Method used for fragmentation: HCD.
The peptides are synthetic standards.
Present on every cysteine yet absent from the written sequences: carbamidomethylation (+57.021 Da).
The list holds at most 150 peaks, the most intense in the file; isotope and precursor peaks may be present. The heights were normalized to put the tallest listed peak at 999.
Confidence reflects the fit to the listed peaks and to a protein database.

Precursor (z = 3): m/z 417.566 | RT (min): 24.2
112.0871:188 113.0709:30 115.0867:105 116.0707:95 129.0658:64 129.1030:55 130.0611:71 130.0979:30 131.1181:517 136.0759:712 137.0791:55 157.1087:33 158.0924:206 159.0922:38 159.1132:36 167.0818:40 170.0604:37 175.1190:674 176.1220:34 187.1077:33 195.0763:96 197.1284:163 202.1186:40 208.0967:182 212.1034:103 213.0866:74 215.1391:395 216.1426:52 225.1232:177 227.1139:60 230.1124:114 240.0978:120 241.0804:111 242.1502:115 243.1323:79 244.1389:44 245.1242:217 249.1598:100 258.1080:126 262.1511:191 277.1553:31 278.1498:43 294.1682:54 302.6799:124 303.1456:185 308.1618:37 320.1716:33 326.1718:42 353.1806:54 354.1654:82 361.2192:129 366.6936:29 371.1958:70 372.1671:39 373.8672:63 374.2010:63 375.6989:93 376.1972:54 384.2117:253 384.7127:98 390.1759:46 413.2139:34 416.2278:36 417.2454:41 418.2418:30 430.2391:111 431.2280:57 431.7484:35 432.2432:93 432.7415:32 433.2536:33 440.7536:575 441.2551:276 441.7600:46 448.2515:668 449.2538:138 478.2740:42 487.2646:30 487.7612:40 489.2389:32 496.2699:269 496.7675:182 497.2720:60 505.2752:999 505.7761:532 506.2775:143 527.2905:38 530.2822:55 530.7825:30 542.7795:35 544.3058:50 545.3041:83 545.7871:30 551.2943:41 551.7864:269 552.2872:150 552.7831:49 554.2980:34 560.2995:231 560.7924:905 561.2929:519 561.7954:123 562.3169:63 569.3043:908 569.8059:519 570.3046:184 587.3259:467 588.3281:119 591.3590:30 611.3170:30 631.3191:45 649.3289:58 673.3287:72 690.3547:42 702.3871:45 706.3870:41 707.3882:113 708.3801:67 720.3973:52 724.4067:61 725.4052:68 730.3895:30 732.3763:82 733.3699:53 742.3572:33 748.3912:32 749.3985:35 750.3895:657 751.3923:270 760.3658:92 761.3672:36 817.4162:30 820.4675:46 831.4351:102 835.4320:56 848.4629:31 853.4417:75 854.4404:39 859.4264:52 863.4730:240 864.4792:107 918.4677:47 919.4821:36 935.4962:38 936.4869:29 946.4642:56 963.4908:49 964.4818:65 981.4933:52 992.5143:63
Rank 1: LQELYRSVSR (confidence 99%)
Modifications: none | Monoisotopic mass: 1249.6779 Da | Neutral mass: 1249.676 Da | Order taken from the database: none
Peaks accounted for:
y1: 175.1190
y2: 262.1511
y3: 361.2192
y4: 448.2515
y5^2+: 302.6799
y6^2+: 384.2117
y7^2+: 440.7536
y8^2+: 505.2752
y9^2+: 569.3043
b2: 242.1502
b3: 371.1958
y1-H2O: 157.1087
y1-NH3: 158.0924
y2-H2O: 244.1389
y2-NH3: 245.1242
y4-H2O: 430.2391
y4-NH3: 431.2280
y5-NH3: 587.3259
y5-NH3^2+: 294.1682
y6-H2O: 749.3985
y6-NH3: 750.3895
y6-NH3^2+: 375.6989
y7-NH3: 863.4730
y7-H2O^2+: 431.7484
y7-NH3^2+: 432.2432
y8-NH3: 992.5143
y8-H2O^2+: 496.2699
y9-H2O^2+: 560.2995
y9-NH3^2+: 560.7924
b2-NH3: 225.1232
b3-H2O: 353.1806
b3-NH3: 354.1654
b9-NH3^2+: 530.2822
internal-SV-CO: 159.1132
internal-SV: 187.1077
internal-EL-CO: 215.1391
internal-QE-CO: 230.1124
internal-QE-H2O: 240.0978
internal-EL: 243.1323
internal-LY-CO: 249.1598
internal-QE: 258.1080
internal-LY: 277.1553
internal-YR: 320.1716
internal-LYR: 433.2536
imm. R-NH3: 112.0871
imm. Y: 136.0759
imm. Y M+1: 137.0791
y1 M+1: 176.1220
internal-EL-CO M+1: 216.1426
y6-NH3^2+ M+1: 376.1972
y6^2+ M+1: 384.7127
y7-NH3^2+ M+1: 432.7415
y7^2+ M+1: 441.2551
y7^2+ M+2: 441.7600
y4 M+1: 449.2538
y8-H2O^2+ M+1: 496.7675
y8-H2O^2+ M+2: 497.2720
y8^2+ M+1: 505.7761
y8^2+ M+2: 506.2775
b9-NH3^2+ M+1: 530.7825
y9-NH3^2+ M+1: 561.2929
y9-NH3^2+ M+2: 561.7954
y9^2+ M+1: 569.8059
y9^2+ M+2: 570.3046
y5-NH3 M+1: 588.3281
y6-NH3 M+1: 751.3923
y7-NH3 M+1: 864.4792